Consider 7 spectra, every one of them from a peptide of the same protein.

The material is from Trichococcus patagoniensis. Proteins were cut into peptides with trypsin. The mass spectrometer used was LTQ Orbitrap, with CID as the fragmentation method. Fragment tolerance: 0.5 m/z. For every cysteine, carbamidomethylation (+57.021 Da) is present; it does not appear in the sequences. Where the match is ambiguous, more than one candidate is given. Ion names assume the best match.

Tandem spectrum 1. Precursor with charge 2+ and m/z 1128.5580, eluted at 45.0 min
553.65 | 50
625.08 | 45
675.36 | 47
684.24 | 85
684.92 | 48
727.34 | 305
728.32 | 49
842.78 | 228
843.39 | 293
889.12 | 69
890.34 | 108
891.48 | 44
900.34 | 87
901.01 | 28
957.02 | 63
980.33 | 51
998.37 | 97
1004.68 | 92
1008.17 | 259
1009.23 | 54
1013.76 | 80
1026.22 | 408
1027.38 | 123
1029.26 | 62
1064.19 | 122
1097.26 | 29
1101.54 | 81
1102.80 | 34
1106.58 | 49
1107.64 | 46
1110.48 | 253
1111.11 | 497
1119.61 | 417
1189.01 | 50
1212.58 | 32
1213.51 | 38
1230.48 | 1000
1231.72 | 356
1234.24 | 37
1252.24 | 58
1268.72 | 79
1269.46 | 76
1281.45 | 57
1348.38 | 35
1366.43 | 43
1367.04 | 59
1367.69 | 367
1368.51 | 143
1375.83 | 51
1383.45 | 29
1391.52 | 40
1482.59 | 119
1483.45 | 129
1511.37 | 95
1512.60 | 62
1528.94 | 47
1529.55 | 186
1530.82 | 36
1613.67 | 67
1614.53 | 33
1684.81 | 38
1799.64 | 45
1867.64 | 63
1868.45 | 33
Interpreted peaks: 625.08 b6-H2O, 684.24 y11(2+), 727.34 y6, 728.32 y6 M+1, 843.39 y14(2+), 889.12 b8, 890.34 y7, 891.48 y7 M+1, 900.34 y15(2+), 957.02 y16(2+), 998.37 a9, 1004.68 y8 or y17-H2O(2+), 1008.17 b9-H2O, 1009.23 b9-H2O M+1, 1026.22 b9, 1027.38 b9 M+1, 1064.19 y18(2+), 1119.61 p-H2O(2+), 1212.58 y10-H2O, 1213.51 y10-NH3, 1230.48 y10, 1348.38 b12-H2O, 1366.43 b12, 1367.69 y11, 1368.51 y11 M+1, 1482.59 y12, 1483.45 y12 M+1, 1511.37 b13-H2O, 1529.55 b13, 1613.67 y13, 1614.53 y13 M+1, 1684.81 y14, 1799.64 y15, 1867.64 b16, 1868.45 b16 M+1
Call: ETLLDAMDHPENYPQLTIR
How sure: 99%
Lower-ranked matches: nothing close

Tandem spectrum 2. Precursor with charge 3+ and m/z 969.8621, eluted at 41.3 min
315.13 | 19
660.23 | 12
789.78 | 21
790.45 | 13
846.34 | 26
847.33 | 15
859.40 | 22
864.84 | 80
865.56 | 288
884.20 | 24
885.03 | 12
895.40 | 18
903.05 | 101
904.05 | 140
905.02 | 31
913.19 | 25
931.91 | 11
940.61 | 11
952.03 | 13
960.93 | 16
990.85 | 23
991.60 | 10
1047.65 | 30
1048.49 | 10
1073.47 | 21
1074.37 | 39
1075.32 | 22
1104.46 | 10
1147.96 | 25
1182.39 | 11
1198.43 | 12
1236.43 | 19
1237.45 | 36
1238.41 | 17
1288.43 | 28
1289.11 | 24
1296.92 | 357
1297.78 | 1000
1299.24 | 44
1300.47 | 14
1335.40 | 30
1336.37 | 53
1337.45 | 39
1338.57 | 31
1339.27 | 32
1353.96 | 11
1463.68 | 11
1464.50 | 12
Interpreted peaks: 789.78 y15(2+), 865.56 y25(3+), 884.20 y17(2+), 903.05 b17(2+) or y26(3+), 990.85 y19(2+), 1047.65 y20(2+), 1147.96 y22(2+), 1288.43 y25-H2O(2+), 1296.92 y25(2+)
Call: NSIPTTSILTITSNVVYGKKTGSTPDGR
How sure: 99%
Lower-ranked matches: nothing close

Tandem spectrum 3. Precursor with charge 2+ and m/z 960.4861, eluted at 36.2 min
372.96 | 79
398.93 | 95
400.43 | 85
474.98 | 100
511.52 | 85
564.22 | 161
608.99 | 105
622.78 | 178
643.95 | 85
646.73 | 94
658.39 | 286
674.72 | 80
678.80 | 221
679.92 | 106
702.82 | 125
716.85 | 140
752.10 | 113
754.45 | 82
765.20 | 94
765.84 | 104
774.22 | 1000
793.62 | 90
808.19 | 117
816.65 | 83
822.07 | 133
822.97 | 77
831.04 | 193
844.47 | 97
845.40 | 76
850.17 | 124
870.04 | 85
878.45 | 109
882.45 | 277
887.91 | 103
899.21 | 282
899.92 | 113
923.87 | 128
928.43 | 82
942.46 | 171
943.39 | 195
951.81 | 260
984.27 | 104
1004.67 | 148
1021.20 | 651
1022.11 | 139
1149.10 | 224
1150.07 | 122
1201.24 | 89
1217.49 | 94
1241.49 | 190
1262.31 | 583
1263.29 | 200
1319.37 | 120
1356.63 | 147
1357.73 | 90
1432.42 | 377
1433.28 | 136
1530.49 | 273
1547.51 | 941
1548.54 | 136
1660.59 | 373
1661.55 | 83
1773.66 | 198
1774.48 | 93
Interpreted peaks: 372.96 y3, 678.80 y12(2+), 716.85 b13(2+), 774.22 b14(2+), 850.17 y15(2+), 1021.20 b9, 1022.11 b9 M+1, 1241.49 y11, 1262.31 b11, 1263.29 b11 M+1, 1319.37 b12, 1356.63 y12, 1357.73 y12 M+1, 1432.42 b13, 1433.28 b13 M+1, 1530.49 b14-NH3, 1547.51 b14, 1548.54 b14 M+1, 1660.59 b15, 1661.55 b15 M+1, 1773.66 b16, 1774.48 b16 M+1
Call: YGNNDDRADQIGIDLLK
How sure: 99%
Lower-ranked matches: nothing close

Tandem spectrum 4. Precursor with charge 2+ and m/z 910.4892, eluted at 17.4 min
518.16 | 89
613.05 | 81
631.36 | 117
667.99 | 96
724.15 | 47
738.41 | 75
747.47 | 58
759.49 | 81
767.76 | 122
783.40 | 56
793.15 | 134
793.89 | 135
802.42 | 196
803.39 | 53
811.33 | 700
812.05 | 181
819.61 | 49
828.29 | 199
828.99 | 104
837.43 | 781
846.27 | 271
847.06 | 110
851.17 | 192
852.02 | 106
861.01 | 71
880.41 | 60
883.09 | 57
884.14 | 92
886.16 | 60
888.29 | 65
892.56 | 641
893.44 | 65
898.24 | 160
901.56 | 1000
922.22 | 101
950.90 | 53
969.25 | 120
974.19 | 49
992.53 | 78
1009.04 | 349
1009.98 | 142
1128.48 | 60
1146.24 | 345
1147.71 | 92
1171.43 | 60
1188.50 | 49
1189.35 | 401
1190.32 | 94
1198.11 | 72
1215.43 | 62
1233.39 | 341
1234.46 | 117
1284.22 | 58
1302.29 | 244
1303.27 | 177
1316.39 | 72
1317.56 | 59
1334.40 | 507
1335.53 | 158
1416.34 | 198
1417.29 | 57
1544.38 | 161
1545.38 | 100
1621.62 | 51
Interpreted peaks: 518.16 y4, 613.05 y5-H2O, 631.36 y5, 667.99 y12(2+), 724.15 y13(2+), 767.76 y14(2+), 793.15 b8-H2O, 811.33 b8 or y15(2+), 837.43 b16(2+), 851.17 y7, 852.02 y7 M+1, 861.01 y16(2+), 898.24 b9, 901.56 p-H2O(2+), 922.22 y8, 969.25 b10, 1009.04 y9, 1009.98 y9 M+1, 1128.48 y10-H2O, 1146.24 y10, 1171.43 b12-H2O, 1189.35 b12, 1190.32 b12 M+1, 1215.43 y11-H2O, 1233.39 y11, 1234.46 y11 M+1, 1284.22 b13-H2O, 1302.29 b13, 1303.27 b13 M+1, 1316.39 y12-H2O, 1317.56 y12-H2O M+1, 1334.40 y12, 1335.53 y12 M+1, 1416.34 b14, 1417.29 b14 M+1, 1544.38 b15, 1545.38 b15 M+1, 1621.62 y15
Call: VVSSITSHSAGYLNKEK
How sure: 99%
Lower-ranked matches: nothing close

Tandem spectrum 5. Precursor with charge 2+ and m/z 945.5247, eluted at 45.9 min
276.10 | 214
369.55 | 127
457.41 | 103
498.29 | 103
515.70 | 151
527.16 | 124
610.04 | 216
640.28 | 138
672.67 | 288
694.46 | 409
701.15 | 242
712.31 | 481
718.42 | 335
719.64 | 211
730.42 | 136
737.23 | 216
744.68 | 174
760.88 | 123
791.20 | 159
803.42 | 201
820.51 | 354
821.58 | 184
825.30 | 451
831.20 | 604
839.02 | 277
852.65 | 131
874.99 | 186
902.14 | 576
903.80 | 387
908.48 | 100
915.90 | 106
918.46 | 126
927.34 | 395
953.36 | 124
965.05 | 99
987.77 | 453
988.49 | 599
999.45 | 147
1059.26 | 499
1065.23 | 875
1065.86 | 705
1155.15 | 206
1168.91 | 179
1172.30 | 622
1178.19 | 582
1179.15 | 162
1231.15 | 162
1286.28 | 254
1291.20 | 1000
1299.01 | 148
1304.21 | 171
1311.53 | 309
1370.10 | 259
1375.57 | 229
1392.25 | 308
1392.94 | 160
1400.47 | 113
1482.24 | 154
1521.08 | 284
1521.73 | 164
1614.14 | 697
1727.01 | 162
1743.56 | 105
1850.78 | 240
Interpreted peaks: 276.10 y2, 701.15 y7-NH3 or b14(2+), 712.31 b7, 760.88 y14(2+), 825.30 b8, 831.20 y8, 852.65 y16(2+), 902.14 y9, 988.49 b9, 1059.26 b10, 1065.23 y10, 1172.30 b11, 1178.19 y11, 1179.15 y11 M+1, 1286.28 b12, 1291.20 y12, 1392.25 y13, 1400.47 b14, 1743.56 b17
Call: ANLAKTLLYAINGGVDEK
How sure: 99%
Lower-ranked matches: nothing close

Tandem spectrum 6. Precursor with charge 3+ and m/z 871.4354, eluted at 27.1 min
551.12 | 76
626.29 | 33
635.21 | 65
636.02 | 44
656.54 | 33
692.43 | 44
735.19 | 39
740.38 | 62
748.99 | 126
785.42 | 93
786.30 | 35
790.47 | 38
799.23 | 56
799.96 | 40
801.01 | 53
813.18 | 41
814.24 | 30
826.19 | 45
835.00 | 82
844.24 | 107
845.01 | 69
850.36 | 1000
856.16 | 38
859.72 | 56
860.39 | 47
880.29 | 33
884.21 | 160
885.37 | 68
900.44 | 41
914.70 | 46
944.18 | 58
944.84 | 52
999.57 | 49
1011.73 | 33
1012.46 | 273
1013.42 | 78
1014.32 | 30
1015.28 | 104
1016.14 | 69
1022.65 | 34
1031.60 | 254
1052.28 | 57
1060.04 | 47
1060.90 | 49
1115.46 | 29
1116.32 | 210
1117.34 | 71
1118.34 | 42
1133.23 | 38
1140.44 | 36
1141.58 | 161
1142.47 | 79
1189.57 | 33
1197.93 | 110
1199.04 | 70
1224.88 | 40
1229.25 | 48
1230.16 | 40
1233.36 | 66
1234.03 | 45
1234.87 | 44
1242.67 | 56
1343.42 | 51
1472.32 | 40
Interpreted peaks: 551.12 y5, 635.21 b11(2+), 692.43 b12(2+), 748.99 b13(2+), 813.18 y7, 835.00 b15(2+), 884.21 b8, 885.37 b8 M+1, 900.44 b16(2+), 944.18 y8, 1012.46 b9, 1013.42 b9 M+1, 1015.28 y9, 1016.14 y9 M+1, 1031.60 b18(2+), 1060.04 b19(2+), 1116.32 y10, 1117.34 y10 M+1, 1140.44 b10, 1141.58 b20(2+), 1197.93 b21(2+), 1343.42 y12
Call: ALGREEEVQKENLTAMM[Oxidation]DGYIAK
How sure: 90%
Lower-ranked matches: ALGREEEVQKENLTAM[Oxidation]MDGYIAK [5%]
The site of the modification is ambiguous.

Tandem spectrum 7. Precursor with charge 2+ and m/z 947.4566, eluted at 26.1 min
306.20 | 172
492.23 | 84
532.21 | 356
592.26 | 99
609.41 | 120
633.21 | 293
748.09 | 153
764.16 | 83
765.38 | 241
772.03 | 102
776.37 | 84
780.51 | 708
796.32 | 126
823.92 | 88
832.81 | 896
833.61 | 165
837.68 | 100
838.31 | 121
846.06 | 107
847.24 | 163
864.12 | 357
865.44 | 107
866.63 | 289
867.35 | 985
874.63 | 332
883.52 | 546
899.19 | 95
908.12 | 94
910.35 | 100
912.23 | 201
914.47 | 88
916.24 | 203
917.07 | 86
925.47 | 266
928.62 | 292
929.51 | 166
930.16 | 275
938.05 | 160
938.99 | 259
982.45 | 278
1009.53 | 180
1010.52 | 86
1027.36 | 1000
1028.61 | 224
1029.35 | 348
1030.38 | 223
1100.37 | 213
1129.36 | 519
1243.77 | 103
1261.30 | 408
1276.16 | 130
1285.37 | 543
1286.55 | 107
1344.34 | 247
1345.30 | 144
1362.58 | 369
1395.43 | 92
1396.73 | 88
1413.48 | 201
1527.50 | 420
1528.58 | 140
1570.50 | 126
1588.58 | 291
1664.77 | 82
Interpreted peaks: 306.20 y2, 532.21 y4, 592.26 b5-NH3, 609.41 b5, 633.21 y5, 748.09 b7-NH3, 764.16 y13(2+), 765.38 b7, 796.32 y6, 832.81 y14(2+), 867.35 y7, 883.52 y15(2+), 912.23 b8, 982.45 y8, 1027.36 b9, 1129.36 y9, 1261.30 b11, 1285.37 y11, 1286.55 y11 M+1, 1362.58 b12, 1413.48 y12, 1527.50 y13, 1528.58 y13 M+1, 1570.50 b14-H2O, 1588.58 b14, 1664.77 y14
Call: KTHNQGVFDAYTPEMR
How sure: 99%
Lower-ranked matches: nothing close

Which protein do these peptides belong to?
Formate acetyltransferase (C8U37_10827, A0A2T5IKY9).

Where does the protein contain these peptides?
VVSSITSHSAGYLNKEK (70-86), KTHNQGVFDAYTPEMR (135-150), ANLAKTLLYAINGGVDEK (424-441), YGNNDDRADQIGIDLLK (554-570), NSIPTTSILTITSNVVYGKKTGSTPDGR (584-611), ALGREEEVQKENLTAMMDGYIAK (661-683), ETLLDAMDHPENYPQLTIR (696-714).

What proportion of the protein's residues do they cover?
Together they cover 138 out of 742 residues (19%).